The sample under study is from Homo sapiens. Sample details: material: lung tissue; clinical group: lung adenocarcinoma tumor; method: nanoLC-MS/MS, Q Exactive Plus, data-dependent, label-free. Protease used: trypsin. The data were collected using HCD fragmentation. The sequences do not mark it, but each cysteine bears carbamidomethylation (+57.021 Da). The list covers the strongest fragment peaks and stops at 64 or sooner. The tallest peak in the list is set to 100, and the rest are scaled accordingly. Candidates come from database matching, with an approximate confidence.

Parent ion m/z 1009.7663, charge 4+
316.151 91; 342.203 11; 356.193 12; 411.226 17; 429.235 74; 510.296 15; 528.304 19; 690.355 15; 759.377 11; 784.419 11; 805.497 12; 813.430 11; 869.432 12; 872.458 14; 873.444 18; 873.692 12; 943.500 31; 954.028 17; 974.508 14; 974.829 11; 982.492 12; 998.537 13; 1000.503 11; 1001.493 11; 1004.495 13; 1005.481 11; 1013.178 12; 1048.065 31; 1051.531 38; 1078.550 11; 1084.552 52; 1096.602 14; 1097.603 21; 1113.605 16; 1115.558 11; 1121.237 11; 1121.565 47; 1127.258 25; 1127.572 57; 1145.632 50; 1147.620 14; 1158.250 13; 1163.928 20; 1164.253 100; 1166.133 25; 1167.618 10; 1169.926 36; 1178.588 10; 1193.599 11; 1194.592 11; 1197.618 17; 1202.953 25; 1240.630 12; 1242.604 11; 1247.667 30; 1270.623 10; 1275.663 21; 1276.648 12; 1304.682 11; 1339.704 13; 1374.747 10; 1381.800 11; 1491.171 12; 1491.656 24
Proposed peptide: SVELVQQVDEDDAIYHVTSPALGGHTKPQDFVILASR picked at isotope +1
ID confidence: fairly high, 90%
Modifications: none; Chemical formula: C178H280N48O59; Explained intensity: 52%; From protein: Acyl-coenzyme A thioesterase 11 (ACOT11, Q8WXI4); Position in protein: 458-494; Species: Homo sapiens; Measured neutral mass: 4035.036 Da (M+1 peak); Order not shown by the fragments: S1-E3, A13-I14, T18-S19, P20-L22, G23-K27, P28-D30, F31-R37
Peak assignments: b3 at 316.151, internal VEL at 342.203, internal VQQ at 356.193, b4-H2O at 411.226, b4 at 429.235, b5-H2O at 510.296, b5 at 528.304, b7 at 784.419, y7 at 805.497, y15 2+ at 813.430, y18 2+ at 954.028, y28 3+ at 1013.178, y20 2+ at 1048.065, y29 3+ at 1051.531, y30 3+ at 1084.552, y21 2+ at 1097.603, b10 at 1127.572, y10 at 1145.632, y22 2+ at 1166.133, y32 3+ at 1169.926, y33 3+ at 1202.953, y34 3+ at 1240.630, b11 at 1242.604, y23 2+ at 1247.667, y25 2+ at 1339.704